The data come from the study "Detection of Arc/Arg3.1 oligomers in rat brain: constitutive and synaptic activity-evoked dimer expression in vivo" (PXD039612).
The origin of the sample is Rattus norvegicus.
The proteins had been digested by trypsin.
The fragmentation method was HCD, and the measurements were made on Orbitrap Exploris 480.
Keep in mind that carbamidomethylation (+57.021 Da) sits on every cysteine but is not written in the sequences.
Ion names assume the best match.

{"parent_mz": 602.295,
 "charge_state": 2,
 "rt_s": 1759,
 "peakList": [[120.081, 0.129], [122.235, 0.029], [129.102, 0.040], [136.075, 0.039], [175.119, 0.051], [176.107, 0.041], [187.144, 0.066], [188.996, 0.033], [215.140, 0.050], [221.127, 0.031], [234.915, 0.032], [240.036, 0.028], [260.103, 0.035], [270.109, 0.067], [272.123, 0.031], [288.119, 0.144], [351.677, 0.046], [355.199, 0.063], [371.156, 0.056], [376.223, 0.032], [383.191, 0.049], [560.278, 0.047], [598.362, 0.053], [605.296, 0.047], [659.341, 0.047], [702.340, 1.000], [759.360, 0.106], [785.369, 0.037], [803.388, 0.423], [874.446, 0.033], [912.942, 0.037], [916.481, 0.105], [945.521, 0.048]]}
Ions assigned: 702.34: y6; 803.39: y7; 288.12: b3; 916.48: y8; 270.11: b3-H2O; 187.14: TL-CO internal; 175.12: y1; 215.14: TL internal; 383.19: b4-H2O; 605.30: y5; 351.68: y6²⁺; 785.37: y7-H2O
Candidate: ADTLTPSEVDR - 99%
Modified residues: none
Elemental formula: C49H82N14O21
Share of listed intensity explained: 68%
Backbone bonds with an ion: 5 of 10
Measured neutral mass: 1202.575 Da
Stretches of unproven order: A1-T3, S7-D10